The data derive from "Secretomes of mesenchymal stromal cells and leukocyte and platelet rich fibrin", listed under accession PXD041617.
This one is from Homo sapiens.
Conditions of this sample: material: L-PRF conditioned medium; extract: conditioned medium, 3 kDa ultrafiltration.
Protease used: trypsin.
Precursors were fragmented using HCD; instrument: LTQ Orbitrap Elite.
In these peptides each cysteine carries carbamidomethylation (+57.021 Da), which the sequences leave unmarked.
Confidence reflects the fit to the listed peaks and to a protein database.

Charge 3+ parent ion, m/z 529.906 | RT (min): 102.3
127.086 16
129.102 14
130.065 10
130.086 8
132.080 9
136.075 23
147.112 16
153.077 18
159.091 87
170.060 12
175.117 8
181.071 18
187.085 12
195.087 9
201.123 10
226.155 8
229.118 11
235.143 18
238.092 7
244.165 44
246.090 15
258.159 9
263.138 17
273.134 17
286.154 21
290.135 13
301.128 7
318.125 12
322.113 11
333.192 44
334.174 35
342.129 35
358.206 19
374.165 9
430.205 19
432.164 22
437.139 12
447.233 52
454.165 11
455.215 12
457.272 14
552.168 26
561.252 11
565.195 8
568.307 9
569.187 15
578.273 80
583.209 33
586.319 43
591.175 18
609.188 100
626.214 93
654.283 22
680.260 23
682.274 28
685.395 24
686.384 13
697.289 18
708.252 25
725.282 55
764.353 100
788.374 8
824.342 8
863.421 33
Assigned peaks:
129.10,y1-H2O
130.09,y1-NH3
147.11,y1
153.08,a1
159.09,immonium W
181.07,b1
238.09,b2
246.09,internal MN
258.16,internal VW-CO
273.13,internal NW-CO
286.15,internal VW
301.13,internal NW
318.13,internal WM
333.19,y2
374.17,y5-NH3++
430.21,y3-NH3
447.23,y3
454.17,b4
561.25,y4-NH3
569.19,b5
578.27,y4
626.21,b6
697.29,a7
725.28,b7
764.35,y5
824.34,b8
863.42,y6
Assignment: [+43.0058]-HGTDDGVVWMNWK (confidence 85%) / something else (confidence 15%)
Mods: carbamylation on the N-terminus | Formula: C70H98N20O21S | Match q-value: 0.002 | From protein: Fibrinogen beta chain (FGB, P02675) | Organism: Homo sapiens | Measured neutral mass: 1586.696 Da